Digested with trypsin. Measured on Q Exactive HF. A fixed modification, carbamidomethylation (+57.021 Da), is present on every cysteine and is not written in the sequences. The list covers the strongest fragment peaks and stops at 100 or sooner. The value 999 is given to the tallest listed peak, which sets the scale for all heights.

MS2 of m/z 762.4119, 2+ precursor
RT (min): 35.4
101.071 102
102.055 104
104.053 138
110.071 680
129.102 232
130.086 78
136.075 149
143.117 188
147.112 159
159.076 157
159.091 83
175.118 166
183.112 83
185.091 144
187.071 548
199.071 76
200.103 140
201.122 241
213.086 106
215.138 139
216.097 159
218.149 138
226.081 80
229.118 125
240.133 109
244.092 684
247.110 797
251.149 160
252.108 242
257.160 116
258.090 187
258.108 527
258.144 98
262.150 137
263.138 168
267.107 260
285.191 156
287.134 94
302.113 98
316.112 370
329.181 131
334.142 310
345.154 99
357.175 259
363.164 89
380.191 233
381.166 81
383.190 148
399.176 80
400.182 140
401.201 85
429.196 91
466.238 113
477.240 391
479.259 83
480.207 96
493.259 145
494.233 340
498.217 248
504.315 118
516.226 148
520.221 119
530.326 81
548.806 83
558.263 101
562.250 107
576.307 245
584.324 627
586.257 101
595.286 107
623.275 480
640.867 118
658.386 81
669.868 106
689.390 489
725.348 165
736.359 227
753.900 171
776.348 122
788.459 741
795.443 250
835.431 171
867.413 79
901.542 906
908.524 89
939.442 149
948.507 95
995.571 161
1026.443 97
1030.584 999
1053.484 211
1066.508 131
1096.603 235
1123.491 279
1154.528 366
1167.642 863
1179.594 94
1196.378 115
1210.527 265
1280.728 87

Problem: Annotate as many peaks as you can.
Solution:
175.118	y1 +R
477.240	y5
576.307	y6 +V
689.390	y7 +L
788.459	y8 +V
901.542	y9 +I
1030.584	y10 +E
1167.642	y11 +H
584.324	y11²⁺
1280.728	y12 +I
640.867	y12²⁺
244.092	b2 +NE
357.175	b3 +I
494.233	b4 +H
623.275	b5 +E
736.359	b6 +I
835.431	b7 +V
948.507	b8 +L
226.081	b2-H2O
216.097	a2
329.181	a3
466.238	a4
753.900	precursor-NH3²⁺
251.149	int. IH
267.107	int. HE
380.191	int. EIH
479.259	int. HEIV
102.055	immonium E
110.071	immonium H

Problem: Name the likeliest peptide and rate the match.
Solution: {"NEIHEIVLVGGSTR": "near certain, 99%"}